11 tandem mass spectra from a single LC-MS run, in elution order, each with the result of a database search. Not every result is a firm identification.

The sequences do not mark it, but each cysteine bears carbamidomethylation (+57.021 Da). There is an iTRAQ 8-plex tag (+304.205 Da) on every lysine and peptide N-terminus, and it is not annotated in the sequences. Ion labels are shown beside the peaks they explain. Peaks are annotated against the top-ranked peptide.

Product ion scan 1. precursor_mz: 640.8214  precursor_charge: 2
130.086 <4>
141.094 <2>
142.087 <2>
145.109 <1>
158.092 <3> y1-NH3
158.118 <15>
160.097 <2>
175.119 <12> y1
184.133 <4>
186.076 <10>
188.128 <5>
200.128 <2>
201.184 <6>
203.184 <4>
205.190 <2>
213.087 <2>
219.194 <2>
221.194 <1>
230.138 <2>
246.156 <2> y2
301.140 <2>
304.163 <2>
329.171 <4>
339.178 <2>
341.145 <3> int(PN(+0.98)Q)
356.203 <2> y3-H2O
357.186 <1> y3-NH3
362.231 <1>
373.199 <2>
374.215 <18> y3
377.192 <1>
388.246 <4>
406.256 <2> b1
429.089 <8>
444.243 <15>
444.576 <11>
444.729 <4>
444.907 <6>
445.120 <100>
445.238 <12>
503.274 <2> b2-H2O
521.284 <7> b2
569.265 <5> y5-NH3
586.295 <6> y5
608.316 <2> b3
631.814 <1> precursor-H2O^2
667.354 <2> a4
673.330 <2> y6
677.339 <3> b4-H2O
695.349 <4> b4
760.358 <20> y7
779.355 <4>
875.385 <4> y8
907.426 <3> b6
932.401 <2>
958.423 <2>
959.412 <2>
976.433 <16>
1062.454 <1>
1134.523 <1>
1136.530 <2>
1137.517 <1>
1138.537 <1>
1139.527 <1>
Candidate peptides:
- TDSSPN(+0.98)QAR (prob. 98%)
Modified residues: deamidation on N6 | Molecular formula: C44[13C]7H85N16[15N]O21 | Theoretical neutral mass: 1279.6311 Da | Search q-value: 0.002 | Protein match: Polypyrimidine tract-binding protein 1 (Ptbp1, Q00438) | Observed mass: 1279.628 Da

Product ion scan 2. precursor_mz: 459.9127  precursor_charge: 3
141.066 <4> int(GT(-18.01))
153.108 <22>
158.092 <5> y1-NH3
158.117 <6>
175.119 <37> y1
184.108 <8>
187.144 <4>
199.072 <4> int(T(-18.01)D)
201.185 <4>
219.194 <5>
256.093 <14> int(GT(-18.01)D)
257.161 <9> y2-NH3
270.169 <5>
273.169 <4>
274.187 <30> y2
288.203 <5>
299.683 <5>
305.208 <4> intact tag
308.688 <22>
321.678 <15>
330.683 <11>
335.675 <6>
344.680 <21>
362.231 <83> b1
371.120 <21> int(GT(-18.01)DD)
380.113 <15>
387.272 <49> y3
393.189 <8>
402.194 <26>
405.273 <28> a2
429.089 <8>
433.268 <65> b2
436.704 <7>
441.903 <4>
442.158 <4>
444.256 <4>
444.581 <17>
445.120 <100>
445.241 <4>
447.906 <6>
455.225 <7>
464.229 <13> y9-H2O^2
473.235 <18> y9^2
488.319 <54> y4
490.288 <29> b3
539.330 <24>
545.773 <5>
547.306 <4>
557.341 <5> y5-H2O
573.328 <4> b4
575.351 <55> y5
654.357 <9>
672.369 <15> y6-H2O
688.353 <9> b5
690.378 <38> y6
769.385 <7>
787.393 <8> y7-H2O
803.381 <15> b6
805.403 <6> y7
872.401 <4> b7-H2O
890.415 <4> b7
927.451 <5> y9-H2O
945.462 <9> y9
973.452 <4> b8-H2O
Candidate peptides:
- GAGT(-18.01)DDSTLVR (prob. 55%)
- GAGTD(-18.01)DSTLVR (prob. 30%)
Protein match: Annexin (Anxa7, F7F6D1) | Observed mass: 1376.716 Da

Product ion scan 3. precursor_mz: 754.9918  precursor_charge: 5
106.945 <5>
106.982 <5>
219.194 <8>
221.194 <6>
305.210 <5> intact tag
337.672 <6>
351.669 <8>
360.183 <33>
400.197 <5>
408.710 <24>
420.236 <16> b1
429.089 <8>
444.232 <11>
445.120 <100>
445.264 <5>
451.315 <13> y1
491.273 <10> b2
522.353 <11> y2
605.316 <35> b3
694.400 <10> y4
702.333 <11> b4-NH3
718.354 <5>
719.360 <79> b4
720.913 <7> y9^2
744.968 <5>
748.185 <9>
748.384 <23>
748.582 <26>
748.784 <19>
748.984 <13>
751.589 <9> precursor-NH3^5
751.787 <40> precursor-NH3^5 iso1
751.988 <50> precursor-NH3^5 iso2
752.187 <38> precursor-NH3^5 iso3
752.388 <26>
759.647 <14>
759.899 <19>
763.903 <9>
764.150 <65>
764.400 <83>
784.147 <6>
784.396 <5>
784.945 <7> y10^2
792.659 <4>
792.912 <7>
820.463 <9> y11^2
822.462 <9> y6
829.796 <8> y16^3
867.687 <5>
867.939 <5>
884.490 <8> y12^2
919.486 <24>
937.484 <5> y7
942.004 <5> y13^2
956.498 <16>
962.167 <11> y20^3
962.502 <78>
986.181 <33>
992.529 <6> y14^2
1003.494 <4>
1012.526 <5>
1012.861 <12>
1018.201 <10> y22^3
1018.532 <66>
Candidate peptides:
- DANNPAENGD(-18.01)AKTDQAQKADGAGDAK (prob. 40%)
- DANNPAENGDAKT(-18.01)DQAQKADGAGDAK (prob. 25%)
- DANNPAE(-18.01)NGDAKTDQAQKADGAGDAK (prob. 15%)
- DANNPAENGDAKTD(-18.01)QAQKADGAGDAK (prob. 5%)
Observed mass: 3769.923 Da

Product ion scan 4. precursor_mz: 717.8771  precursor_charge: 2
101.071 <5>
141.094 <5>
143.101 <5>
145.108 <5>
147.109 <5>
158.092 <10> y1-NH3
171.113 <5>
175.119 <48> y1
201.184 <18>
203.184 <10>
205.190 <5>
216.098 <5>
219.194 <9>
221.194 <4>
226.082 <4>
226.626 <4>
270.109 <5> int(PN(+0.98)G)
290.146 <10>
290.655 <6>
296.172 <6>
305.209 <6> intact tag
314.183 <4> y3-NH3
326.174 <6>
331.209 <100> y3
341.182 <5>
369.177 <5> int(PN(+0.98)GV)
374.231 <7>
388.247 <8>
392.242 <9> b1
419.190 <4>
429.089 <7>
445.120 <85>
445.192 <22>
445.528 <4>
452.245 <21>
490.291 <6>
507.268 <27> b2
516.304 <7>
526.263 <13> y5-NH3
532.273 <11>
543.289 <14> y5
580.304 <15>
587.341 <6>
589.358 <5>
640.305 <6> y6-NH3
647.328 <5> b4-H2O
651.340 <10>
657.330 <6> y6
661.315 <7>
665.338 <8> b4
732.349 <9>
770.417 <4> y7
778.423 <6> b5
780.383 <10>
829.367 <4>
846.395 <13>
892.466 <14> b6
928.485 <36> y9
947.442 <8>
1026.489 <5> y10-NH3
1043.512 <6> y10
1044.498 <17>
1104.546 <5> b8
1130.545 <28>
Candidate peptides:
- SDGTLNPN(+0.98)GVR (prob. 99%)
Modified residues: deamidation on N8 | Molecular formula: C52[13C]7H99N18[15N]O22 | Theoretical neutral mass: 1433.7417 Da | Protein match: Acetoacetyl-CoA synthetase (Aacs, Q9JMI1) | Observed mass: 1433.740 Da

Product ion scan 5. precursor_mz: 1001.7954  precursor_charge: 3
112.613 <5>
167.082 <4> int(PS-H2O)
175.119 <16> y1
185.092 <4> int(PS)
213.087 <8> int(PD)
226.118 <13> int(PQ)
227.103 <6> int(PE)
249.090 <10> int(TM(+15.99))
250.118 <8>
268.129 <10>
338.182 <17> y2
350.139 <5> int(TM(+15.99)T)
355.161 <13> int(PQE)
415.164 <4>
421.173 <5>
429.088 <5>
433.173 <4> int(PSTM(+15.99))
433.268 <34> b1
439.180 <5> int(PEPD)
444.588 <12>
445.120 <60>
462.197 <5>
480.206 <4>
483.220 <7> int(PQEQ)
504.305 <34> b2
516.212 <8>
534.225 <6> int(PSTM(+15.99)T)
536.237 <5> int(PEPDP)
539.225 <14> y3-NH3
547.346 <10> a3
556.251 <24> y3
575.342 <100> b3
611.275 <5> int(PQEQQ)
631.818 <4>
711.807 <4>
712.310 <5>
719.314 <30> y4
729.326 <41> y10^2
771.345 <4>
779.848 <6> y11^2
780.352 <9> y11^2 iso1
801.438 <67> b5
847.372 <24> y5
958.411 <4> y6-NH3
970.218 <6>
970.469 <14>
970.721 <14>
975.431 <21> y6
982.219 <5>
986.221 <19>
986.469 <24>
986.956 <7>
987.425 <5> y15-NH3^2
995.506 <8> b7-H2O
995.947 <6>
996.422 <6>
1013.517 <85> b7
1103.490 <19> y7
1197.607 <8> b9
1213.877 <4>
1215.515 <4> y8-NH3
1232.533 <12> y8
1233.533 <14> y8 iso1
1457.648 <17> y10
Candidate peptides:
- QAAPEPDPSTM(+15.99)TPQEQQQYW(+31.99)YR (prob. 85%)
Modified residues: oxidation on M11 and dioxidation on W20 | Molecular formula: C123[13C]7H191N34[15N]O45S | Theoretical neutral mass: 3002.3659 Da | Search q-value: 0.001 | Observed mass: 3002.364 Da

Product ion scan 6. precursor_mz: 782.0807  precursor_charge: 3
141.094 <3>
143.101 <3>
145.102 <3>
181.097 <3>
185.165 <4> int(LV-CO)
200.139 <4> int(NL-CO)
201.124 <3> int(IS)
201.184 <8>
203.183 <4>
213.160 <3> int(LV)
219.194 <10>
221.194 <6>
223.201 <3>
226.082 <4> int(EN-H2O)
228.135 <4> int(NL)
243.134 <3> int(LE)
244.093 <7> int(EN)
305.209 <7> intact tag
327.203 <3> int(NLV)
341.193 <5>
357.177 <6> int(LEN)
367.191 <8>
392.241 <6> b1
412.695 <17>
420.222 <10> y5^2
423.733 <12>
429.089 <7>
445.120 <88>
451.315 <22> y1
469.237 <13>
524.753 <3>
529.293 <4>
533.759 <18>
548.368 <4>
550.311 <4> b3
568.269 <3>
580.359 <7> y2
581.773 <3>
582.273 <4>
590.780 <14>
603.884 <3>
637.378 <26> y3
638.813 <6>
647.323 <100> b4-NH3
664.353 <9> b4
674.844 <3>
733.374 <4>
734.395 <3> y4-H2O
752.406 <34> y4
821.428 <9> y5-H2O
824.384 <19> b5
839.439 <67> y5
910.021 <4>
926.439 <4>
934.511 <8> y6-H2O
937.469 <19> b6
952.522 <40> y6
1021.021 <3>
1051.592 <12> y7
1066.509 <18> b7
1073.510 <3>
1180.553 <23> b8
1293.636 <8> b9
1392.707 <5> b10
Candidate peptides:
- SGTNCLENLVISN(+0.98)GEK (prob. 70%)
Observed mass: 2343.220 Da

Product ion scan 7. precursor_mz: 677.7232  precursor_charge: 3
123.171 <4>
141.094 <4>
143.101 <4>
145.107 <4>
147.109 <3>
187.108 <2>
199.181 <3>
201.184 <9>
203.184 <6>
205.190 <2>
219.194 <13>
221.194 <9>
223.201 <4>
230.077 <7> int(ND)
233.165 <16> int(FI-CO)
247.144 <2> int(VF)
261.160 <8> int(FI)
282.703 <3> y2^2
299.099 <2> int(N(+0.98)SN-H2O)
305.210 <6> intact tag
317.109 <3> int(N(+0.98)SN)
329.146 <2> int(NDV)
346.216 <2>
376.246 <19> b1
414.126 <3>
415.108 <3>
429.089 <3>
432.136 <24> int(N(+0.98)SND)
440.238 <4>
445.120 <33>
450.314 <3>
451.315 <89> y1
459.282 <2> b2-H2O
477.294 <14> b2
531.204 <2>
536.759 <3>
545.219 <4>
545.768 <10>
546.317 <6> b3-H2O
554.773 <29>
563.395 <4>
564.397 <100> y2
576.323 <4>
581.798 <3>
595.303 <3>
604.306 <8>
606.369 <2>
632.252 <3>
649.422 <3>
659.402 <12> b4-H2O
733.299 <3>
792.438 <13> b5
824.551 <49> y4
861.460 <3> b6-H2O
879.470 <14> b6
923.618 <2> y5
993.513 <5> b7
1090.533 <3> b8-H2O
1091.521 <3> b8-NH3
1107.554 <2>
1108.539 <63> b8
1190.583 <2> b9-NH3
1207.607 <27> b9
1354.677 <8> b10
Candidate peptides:
- ATSLN(+0.98)SNDVFILK (prob. 99%)
Modified residues: deamidation on N5 | Molecular formula: C77[13C]14H151N21[15N]2O28 | Theoretical neutral mass: 2030.1509 Da | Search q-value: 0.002 | Protein match: Villin-1 (Vil1, A6JVU7) | Observed mass: 2030.148 Da

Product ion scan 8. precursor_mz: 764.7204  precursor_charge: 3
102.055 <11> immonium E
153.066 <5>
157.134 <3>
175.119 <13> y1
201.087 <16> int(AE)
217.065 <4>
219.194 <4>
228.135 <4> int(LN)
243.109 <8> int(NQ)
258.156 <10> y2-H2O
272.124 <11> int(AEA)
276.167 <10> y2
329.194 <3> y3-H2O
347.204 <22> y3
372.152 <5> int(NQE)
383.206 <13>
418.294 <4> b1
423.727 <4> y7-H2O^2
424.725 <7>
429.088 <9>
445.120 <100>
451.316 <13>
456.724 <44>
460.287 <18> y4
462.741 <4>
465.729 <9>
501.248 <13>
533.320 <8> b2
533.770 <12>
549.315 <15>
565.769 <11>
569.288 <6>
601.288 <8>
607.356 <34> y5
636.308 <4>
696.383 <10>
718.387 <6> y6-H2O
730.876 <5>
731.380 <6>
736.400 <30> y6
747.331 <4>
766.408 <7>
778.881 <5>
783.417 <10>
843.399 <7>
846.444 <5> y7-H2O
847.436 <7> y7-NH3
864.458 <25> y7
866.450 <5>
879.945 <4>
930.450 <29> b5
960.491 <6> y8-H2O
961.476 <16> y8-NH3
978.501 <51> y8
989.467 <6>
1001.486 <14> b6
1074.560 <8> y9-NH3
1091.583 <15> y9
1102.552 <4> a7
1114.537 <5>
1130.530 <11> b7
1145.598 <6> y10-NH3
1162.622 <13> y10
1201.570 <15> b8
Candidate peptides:
- LDFSM(+31.99)AEALNQEFLATR (prob. 85%)
Modified residues: dioxidation on M5 | Molecular formula: C93[13C]7H158N25[15N]O33S | Theoretical neutral mass: 2291.1411 Da | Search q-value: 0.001 | Observed mass: 2291.139 Da

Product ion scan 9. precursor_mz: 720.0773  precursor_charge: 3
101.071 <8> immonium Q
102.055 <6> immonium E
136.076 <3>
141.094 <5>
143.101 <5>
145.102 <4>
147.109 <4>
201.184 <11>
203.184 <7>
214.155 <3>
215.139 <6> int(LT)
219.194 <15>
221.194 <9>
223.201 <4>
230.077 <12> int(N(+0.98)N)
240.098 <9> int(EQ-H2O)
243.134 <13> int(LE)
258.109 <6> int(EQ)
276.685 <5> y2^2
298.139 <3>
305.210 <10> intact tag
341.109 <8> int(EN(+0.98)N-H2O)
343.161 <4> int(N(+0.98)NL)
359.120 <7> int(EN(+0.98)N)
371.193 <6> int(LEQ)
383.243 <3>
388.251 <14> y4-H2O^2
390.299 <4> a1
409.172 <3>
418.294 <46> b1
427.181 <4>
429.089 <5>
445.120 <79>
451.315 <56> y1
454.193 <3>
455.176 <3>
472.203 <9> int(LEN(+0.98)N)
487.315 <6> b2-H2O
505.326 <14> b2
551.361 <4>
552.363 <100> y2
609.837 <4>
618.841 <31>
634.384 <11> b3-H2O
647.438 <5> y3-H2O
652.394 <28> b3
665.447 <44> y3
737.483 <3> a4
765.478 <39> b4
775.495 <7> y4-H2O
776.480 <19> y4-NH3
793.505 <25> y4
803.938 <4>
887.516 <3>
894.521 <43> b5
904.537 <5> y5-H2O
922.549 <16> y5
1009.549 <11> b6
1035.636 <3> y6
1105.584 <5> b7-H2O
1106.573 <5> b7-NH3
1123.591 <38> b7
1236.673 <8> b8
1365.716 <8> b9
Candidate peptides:
- ISFLEN(+0.98)NLEQLTK (prob. 90%)
- ISFLENN(+0.98)LEQLTK (prob. 10%)
Modified residues: deamidation on N6 | Molecular formula: C83[13C]14H160N22[15N]2O30 | Theoretical neutral mass: 2157.2143 Da | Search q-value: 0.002 | Observed mass: 2157.210 Da

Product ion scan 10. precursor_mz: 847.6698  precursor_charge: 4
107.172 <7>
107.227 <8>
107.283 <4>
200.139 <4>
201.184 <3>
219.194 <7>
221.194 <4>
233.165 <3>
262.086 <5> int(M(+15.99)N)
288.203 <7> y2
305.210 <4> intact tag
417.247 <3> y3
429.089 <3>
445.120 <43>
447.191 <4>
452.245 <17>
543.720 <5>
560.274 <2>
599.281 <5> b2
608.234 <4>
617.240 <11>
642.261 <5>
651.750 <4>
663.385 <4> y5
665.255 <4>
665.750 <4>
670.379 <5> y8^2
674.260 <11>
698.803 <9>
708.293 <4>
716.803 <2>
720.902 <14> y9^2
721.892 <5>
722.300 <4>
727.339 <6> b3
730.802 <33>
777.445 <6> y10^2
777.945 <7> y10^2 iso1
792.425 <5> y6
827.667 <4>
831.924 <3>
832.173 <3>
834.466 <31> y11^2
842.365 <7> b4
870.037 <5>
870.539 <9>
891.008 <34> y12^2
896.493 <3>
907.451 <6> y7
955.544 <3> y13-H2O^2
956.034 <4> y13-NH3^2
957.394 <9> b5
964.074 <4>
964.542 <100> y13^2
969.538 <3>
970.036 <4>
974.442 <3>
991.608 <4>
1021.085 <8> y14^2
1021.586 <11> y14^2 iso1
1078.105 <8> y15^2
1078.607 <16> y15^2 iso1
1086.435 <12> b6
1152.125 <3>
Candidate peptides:
- M(+31.99)MQDDEM(+15.99)NIFINLTKDEFVELR (prob. 50%)
- MM(+31.99)QDDEM(+15.99)NIFINLTKDEFVELR (prob. 40%)
Protein match: Dual specificity calcium/calmodulin-dependent 3',5'-cyclic nucleotide phosphodiesterase 1B (Pde1b, Q01066) | Observed mass: 3386.650 Da

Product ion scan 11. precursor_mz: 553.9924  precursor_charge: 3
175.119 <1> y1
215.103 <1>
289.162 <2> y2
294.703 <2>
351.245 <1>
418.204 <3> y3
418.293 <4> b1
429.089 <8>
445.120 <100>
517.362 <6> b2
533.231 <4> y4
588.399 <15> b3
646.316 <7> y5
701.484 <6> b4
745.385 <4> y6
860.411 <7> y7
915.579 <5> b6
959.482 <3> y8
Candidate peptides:
- LVAIVDVIDQ(+0.98)NR (prob. 65%)
- LVAIVDVIDQN(+0.98)R (prob. 30%)
Observed mass: 1658.955 Da

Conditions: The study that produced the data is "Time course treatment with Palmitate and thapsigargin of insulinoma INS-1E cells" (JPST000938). Species of origin: Rattus rattus. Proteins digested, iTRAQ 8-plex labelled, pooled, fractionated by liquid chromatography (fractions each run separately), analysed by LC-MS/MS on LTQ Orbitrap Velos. Recorded for this sample: material: INS-1E insulinoma cells; strain: INS-1E. Proteolytic enzyme: trypsin. Acquisition: HCD on LTQ Orbitrap Velos.